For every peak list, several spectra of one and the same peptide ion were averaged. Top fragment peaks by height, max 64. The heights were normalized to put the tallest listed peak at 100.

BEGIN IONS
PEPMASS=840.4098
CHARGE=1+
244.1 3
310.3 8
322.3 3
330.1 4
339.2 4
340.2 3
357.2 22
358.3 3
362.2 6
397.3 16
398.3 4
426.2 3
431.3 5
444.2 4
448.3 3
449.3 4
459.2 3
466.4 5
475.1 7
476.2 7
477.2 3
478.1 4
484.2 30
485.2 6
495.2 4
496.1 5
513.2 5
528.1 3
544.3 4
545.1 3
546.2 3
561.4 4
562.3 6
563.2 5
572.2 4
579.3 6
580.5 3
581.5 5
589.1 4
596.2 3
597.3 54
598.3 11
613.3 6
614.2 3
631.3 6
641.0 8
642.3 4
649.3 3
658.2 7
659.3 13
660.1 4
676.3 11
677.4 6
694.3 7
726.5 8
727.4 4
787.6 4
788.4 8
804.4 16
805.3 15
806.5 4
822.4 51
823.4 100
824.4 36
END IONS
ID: NELSSYK (0.99)
Formula: C36H57N9O14
From protein: Proline--tRNA ligase (proS, P16659)
Protein positions: 120-126
Protein's organism: Escherichia coli
Marked peaks: 357.2 b3 | 358.3 b3 iso1 | 397.3 y3 | 398.3 y3 iso1 | 484.2 y4 | 485.2 y4 iso1 | 597.3 y5 | 598.3 y5 iso1 | 676.3 b6-H2O | 677.4 b6-H2O iso1 | 726.5 y6 | 727.4 y6 iso1 | 822.4 precursor-H2O | 823.4 precursor-NH3

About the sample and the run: Source species: Escherichia coli. Fragmentation | CID. Fragment tolerance: 0.5 m/z.